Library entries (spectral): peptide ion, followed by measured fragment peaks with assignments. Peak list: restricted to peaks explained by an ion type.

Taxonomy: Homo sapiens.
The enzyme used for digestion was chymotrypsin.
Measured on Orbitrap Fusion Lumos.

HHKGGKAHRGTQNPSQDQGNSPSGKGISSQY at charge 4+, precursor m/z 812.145
MZ:101.070 | abundance:327 | annotation:Q immonium
MZ:110.071 | abundance:540 | annotation:H immonium
MZ:136.076 | abundance:398 | annotation:Y immonium
MZ:182.081 | abundance:742 | annotation:y1
MZ:216.097 | abundance:298 | annotation:internal SQ
MZ:275.124 | abundance:880 | annotation:b2
MZ:292.128 | abundance:354 | annotation:y2-H2O
MZ:293.112 | abundance:361 | annotation:y2-NH3
MZ:310.138 | abundance:273 | annotation:y2
MZ:512.259 | abundance:237 | annotation:y10^2
MZ:540.313 | abundance:174 | annotation:internal PSGKGI
MZ:612.967 | abundance:406 | annotation:b17^3
MZ:648.343 | abundance:186 | annotation:b12^2
MZ:655.657 | abundance:443 | annotation:b18^3
MZ:674.664 | abundance:424 | annotation:b19^3
MZ:705.368 | abundance:909 | annotation:b13^2
MZ:712.679 | abundance:472 | annotation:b20^3
MZ:741.687 | abundance:732 | annotation:b21^3
MZ:745.377 | abundance:165 | annotation:b14-NH3^2
MZ:753.885 | abundance:205 | annotation:b14^2
MZ:782.397 | abundance:237 | annotation:y7
MZ:788.896 | abundance:235 | annotation:b15-NH3^2
MZ:797.401 | abundance:280 | annotation:b15^2
MZ:861.435 | abundance:340 | annotation:b16^2
MZ:918.954 | abundance:499 | annotation:b17^2
MZ:919.451 | abundance:681 | annotation:b17^2+i
MZ:921.453 | abundance:243 | annotation:b27^3
MZ:982.973 | abundance:325 | annotation:b18^2
MZ:1006.496 | abundance:174 | annotation:y10-NH3
MZ:1011.489 | abundance:277 | annotation:b19^2
MZ:1022.170 | abundance:175 | annotation:b30^3
MZ:1023.514 | abundance:999 | annotation:y10
MZ:1068.502 | abundance:456 | annotation:b20^2
MZ:1103.023 | abundance:290 | annotation:b21-H2O^2
MZ:1110.537 | abundance:301 | annotation:y11
MZ:1112.030 | abundance:276 | annotation:b21^2
MZ:1112.538 | abundance:448 | annotation:b21^2+i
Match probability: 0.99

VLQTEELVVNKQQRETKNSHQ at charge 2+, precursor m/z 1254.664
MZ:101.070 | abundance:44 | annotation:Q immonium
MZ:110.070 | abundance:43 | annotation:H immonium
MZ:185.163 | abundance:48 | annotation:a2
MZ:213.158 | abundance:66 | annotation:b2
MZ:225.097 | abundance:79 | annotation:internal SH
MZ:284.135 | abundance:187 | annotation:y2
MZ:341.216 | abundance:84 | annotation:b3
MZ:371.164 | abundance:106 | annotation:y3
MZ:473.222 | abundance:60 | annotation:internal TEEL
MZ:485.211 | abundance:184 | annotation:y4
MZ:571.308 | abundance:51 | annotation:b5
MZ:613.301 | abundance:86 | annotation:y5
MZ:682.339 | abundance:55 | annotation:b6-H2O
MZ:700.347 | abundance:166 | annotation:b6
MZ:714.356 | abundance:124 | annotation:y6
MZ:795.422 | abundance:63 | annotation:b7-H2O
MZ:813.439 | abundance:184 | annotation:b7
MZ:848.443 | abundance:58 | annotation:y14^2
MZ:894.490 | abundance:44 | annotation:b8-H2O
MZ:904.990 | abundance:49 | annotation:y15^2
MZ:905.490 | abundance:92 | annotation:y15^2+i
MZ:912.503 | abundance:126 | annotation:b8
MZ:969.508 | abundance:82 | annotation:y16^2
MZ:999.493 | abundance:83 | annotation:y8
MZ:1012.557 | abundance:69 | annotation:b17^2
MZ:1034.027 | abundance:62 | annotation:y17^2
MZ:1075.540 | abundance:53 | annotation:y18-H2O^2
MZ:1084.549 | abundance:104 | annotation:y18^2
MZ:1127.553 | abundance:61 | annotation:y9
MZ:1139.579 | abundance:45 | annotation:y19-H2O^2
MZ:1140.087 | abundance:94 | annotation:y19-NH3^2
MZ:1148.585 | abundance:74 | annotation:y19^2
MZ:1172.622 | abundance:93 | annotation:b20-H2O^2
MZ:1173.101 | abundance:144 | annotation:b20-NH3^2
MZ:1181.628 | abundance:404 | annotation:b20^2
MZ:1205.111 | abundance:59 | annotation:y20^2
MZ:1238.605 | abundance:76 | annotation:y10-NH3
MZ:1245.663 | abundance:228 | annotation:p-H2O^2
MZ:1246.143 | abundance:999 | annotation:p-NH3^2
MZ:1383.699 | abundance:111 | annotation:y11
MZ:1480.717 | abundance:61 | annotation:y12-NH3
MZ:1497.750 | abundance:227 | annotation:y12
MZ:1596.825 | abundance:217 | annotation:y13
MZ:1695.897 | abundance:109 | annotation:y14
MZ:1938.020 | abundance:49 | annotation:y16
Match probability: 0.99

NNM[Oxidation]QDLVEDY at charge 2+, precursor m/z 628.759
MZ:102.054 | abundance:91 | annotation:E immonium
MZ:136.076 | abundance:452 | annotation:Y immonium
MZ:182.081 | abundance:999 | annotation:y1
MZ:279.096 | abundance:134 | annotation:y2-H2O
MZ:297.108 | abundance:533 | annotation:y2
MZ:344.146 | abundance:69 | annotation:internal VED
MZ:376.127 | abundance:62 | annotation:b3
MZ:408.137 | abundance:68 | annotation:y3-H2O
MZ:426.144 | abundance:53 | annotation:y3
MZ:619.215 | abundance:138 | annotation:b5
MZ:715.271 | abundance:146 | annotation:b6-NH3
MZ:732.300 | abundance:130 | annotation:b6
MZ:831.361 | abundance:72 | annotation:b7
Match probability: 0.99

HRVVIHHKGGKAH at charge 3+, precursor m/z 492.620
MZ:110.071 | abundance:999 | annotation:H immonium
MZ:138.066 | abundance:65 | annotation:y1-H2O
MZ:156.077 | abundance:794 | annotation:y1
MZ:227.113 | abundance:161 | annotation:y2
MZ:266.159 | abundance:115 | annotation:internal HK
MZ:299.177 | abundance:108 | annotation:y6^2
MZ:314.180 | abundance:75 | annotation:internal GGKA
MZ:367.707 | abundance:432 | annotation:y7^2
MZ:371.726 | abundance:77 | annotation:b6^2
MZ:436.233 | abundance:109 | annotation:y8^2
MZ:440.256 | abundance:228 | annotation:b7^2
MZ:446.930 | abundance:98 | annotation:y12^3
MZ:469.248 | abundance:329 | annotation:y5
MZ:486.949 | abundance:238 | annotation:p-NH3^3
MZ:504.303 | abundance:240 | annotation:b8^2
MZ:597.344 | abundance:376 | annotation:y6
MZ:605.388 | abundance:182 | annotation:b5
MZ:625.376 | abundance:100 | annotation:b11^2
MZ:651.884 | abundance:211 | annotation:b12-H2O^2
MZ:660.892 | abundance:248 | annotation:b12^2
MZ:669.890 | abundance:342 | annotation:y12^2
MZ:714.448 | abundance:88 | annotation:a6
MZ:742.446 | abundance:724 | annotation:b6
Match probability: 0.99

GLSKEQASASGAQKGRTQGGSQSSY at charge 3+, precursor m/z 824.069
MZ:101.071 | abundance:198 | annotation:Q immonium
MZ:136.075 | abundance:311 | annotation:Y immonium
MZ:143.118 | abundance:572 | annotation:a2
MZ:171.112 | abundance:364 | annotation:b2
MZ:175.072 | abundance:168 | annotation:internal SS
MZ:182.081 | abundance:645 | annotation:y1
MZ:198.122 | abundance:137 | annotation:internal SK-H2O
MZ:216.097 | abundance:131 | annotation:internal SQ
MZ:216.134 | abundance:797 | annotation:internal SK
MZ:258.144 | abundance:149 | annotation:b3
MZ:269.112 | abundance:588 | annotation:y2
MZ:356.146 | abundance:139 | annotation:y3
MZ:368.229 | abundance:144 | annotation:b4-H2O
MZ:497.270 | abundance:146 | annotation:b5-H2O
MZ:515.282 | abundance:303 | annotation:b5
MZ:643.339 | abundance:258 | annotation:b6
MZ:696.357 | abundance:145 | annotation:b7-H2O
MZ:714.375 | abundance:223 | annotation:b7
MZ:738.359 | abundance:202 | annotation:y22^3
MZ:756.369 | abundance:134 | annotation:y15^2
MZ:767.362 | abundance:410 | annotation:y23^3
MZ:818.061 | abundance:380 | annotation:p-H2O^3
MZ:818.396 | abundance:704 | annotation:p-NH3^3
MZ:872.443 | abundance:194 | annotation:b9
MZ:878.917 | abundance:262 | annotation:y18^2
MZ:893.461 | abundance:134 | annotation:b18^2
MZ:914.432 | abundance:536 | annotation:y19^2
MZ:959.475 | abundance:131 | annotation:b10
MZ:969.956 | abundance:212 | annotation:y20-NH3^2
MZ:970.451 | abundance:293 | annotation:y20-NH3^2+i
MZ:978.462 | abundance:475 | annotation:y20^2
MZ:994.000 | abundance:193 | annotation:b21^2
MZ:1033.971 | abundance:224 | annotation:y21-H2O^2
MZ:1042.983 | abundance:999 | annotation:y21^2
MZ:1058.028 | abundance:360 | annotation:b22^2
MZ:1087.533 | abundance:185 | annotation:b12
MZ:1101.553 | abundance:176 | annotation:b23^2
MZ:1107.035 | abundance:194 | annotation:y22^2
MZ:1127.505 | abundance:475 | annotation:y11
MZ:1150.559 | abundance:320 | annotation:y23^2
MZ:1255.607 | abundance:182 | annotation:y12
Match probability: 0.99

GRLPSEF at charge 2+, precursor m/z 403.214
MZ:102.055 | abundance:170 | annotation:E immonium
MZ:120.081 | abundance:921 | annotation:F immonium
MZ:166.086 | abundance:999 | annotation:y1
MZ:197.103 | abundance:107 | annotation:b2-NH3
MZ:214.129 | abundance:158 | annotation:b2
MZ:217.081 | abundance:39 | annotation:internal SE
MZ:247.147 | abundance:26 | annotation:b5-H2O^2
MZ:256.154 | abundance:14 | annotation:b5^2
MZ:277.118 | abundance:204 | annotation:y2-H2O
MZ:296.122 | abundance:17 | annotation:internal PSE-H2O
MZ:299.219 | abundance:80 | annotation:a3
MZ:310.186 | abundance:25 | annotation:b3-NH3
MZ:311.668 | abundance:46 | annotation:b6-H2O^2
MZ:314.133 | abundance:39 | annotation:internal PSE
MZ:327.214 | abundance:256 | annotation:b3
MZ:424.263 | abundance:23 | annotation:b4
MZ:483.302 | abundance:125 | annotation:a5
MZ:493.287 | abundance:260 | annotation:b5-H2O
MZ:511.298 | abundance:288 | annotation:b5
MZ:612.345 | abundance:404 | annotation:a6
MZ:622.330 | abundance:40 | annotation:b6-H2O
MZ:640.340 | abundance:622 | annotation:b6
Match probability: 0.99